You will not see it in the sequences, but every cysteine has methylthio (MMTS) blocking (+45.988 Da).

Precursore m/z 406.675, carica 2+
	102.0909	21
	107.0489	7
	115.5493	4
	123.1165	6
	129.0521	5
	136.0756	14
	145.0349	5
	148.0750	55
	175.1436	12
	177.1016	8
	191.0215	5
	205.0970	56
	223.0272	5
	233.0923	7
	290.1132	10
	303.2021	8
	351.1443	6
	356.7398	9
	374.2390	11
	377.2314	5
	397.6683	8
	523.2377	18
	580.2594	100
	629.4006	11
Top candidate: MTGNCLK
Posterior probability: 30%
Precursor neutral mass: 811.335 Da
Assigned peaks: {"a2": 205.0970, "b2": 233.0923, "b3": 290.1132, "precursor-H2O++": 397.6683, "y4": 523.2377, "y5": 580.2594}

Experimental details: The biological source of the sample is Homo sapiens. The sample: material: amniotic fluid. The protease used was trypsin. The instrument used was Orbitrap Exploris 480.